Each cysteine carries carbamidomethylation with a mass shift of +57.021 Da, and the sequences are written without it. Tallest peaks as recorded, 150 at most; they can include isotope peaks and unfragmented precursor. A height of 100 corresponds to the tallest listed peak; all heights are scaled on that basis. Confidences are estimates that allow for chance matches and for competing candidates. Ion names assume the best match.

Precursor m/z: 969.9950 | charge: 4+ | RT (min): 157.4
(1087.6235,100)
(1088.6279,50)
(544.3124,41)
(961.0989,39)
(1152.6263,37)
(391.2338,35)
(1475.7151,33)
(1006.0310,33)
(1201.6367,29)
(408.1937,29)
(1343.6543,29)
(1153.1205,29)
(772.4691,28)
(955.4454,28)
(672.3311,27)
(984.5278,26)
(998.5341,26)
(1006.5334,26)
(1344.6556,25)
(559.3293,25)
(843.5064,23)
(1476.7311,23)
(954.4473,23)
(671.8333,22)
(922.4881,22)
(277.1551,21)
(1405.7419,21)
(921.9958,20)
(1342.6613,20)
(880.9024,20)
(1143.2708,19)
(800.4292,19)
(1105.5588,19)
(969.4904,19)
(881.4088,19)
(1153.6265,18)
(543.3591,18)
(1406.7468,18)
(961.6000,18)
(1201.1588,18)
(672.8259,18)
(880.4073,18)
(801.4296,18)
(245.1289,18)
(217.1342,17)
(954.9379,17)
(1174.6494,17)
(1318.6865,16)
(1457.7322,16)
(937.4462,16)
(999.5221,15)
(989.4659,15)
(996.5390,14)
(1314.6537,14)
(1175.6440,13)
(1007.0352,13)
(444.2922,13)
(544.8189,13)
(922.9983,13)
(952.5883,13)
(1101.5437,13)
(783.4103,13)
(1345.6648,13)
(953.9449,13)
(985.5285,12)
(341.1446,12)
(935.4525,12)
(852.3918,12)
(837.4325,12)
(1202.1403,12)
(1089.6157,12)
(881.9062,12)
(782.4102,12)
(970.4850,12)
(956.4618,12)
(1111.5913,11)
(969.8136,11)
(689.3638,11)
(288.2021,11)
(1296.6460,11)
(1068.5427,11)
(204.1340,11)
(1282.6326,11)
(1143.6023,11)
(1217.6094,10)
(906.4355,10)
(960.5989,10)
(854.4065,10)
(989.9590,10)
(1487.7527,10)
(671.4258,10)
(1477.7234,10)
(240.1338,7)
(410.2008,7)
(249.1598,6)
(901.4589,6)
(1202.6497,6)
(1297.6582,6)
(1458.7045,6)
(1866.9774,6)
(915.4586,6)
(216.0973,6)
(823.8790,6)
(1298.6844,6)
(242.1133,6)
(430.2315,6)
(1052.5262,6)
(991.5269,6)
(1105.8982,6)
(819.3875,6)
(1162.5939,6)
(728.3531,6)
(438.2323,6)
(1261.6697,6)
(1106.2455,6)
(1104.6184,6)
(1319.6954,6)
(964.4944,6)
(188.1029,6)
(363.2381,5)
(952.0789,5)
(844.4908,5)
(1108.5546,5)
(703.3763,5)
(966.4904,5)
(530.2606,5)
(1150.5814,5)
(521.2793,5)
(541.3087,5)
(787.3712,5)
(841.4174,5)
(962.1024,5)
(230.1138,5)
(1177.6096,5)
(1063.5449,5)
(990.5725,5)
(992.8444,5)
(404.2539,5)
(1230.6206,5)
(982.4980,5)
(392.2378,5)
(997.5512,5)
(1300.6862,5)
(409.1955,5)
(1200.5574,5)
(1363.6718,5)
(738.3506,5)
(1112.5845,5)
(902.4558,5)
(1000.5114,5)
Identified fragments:
216.0973  internal GSA
242.1133  internal PGS
249.1598  a2
277.1551  b2
288.2021  y2
391.2338  internal PPPV
392.2378  internal PPPV iso1
408.1937  b3
409.1955  b3 iso1
410.2008  internal PAPGS
438.2323  internal PGSPV
444.2922  y4
521.2793  b4
543.3591  y5
544.3124  y10 2+
544.8189  y10 2+ iso1
671.4258  y6
689.3638  b6
703.3763  y14 2+
772.4691  y7
843.5064  y8
921.9958  y19 2+
990.5725  y9
1006.0310  y21 2+
1006.5334  y21 2+ iso1
1007.0352  y21 2+ iso2
1087.6235  y10
1088.6279  y10 iso1
1152.6263  y24 2+
1153.1205  y24 2+ iso1
1153.6265  y24 2+ iso2
1174.6494  y11
1175.6440  y11 iso1
1201.1588  y25 2+
1261.6697  y12
1300.6862  y13-H2O
1318.6865  y13
1319.6954  y13 iso1
1405.7419  y14
1406.7468  y14 iso1
1457.7322  b14-H2O
1475.7151  b14
1476.7311  b14 iso1
1477.7234  b14 iso2
Proposed peptide: YLMLPAPMLGSAETPPPVPAPGSPVSGSSPFATQVGVIR via the M+1 peak
Estimated probability: 90%
Competing matches: none close
Modifications: none
Elemental formula: C176H279N43O51S2
Theoretical neutral mass: 3875.0002 Da
Intensity explained: 40%
Cleavages seen: 20 of 38
From protein: Transcription intermediary factor 1-alpha (TRIM24, O15164)
Residues: 88-126
Protein's organism: Homo sapiens
Observed mass: 3875.951 Da (M+1 peak)
Order not shown by the fragments: Y1-L2, P5-A6, P7-T14, P16-V18, P19-A20, P21-V25, G36-V37, I38-R39

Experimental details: The material is from Homo sapiens. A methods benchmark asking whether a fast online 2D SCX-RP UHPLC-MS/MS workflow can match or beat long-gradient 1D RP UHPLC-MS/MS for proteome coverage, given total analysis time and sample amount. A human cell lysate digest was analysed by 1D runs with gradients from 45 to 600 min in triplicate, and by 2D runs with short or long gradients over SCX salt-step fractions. Conditions of this sample: run type: fraction series; material: cell lysate tryptic digest; method: 2D SCX-RP UHPLC-MS/MS, long gradients; fraction: SCX 500 mM salt step. Protease for the digest: trypsin. Fragmentation by HCD.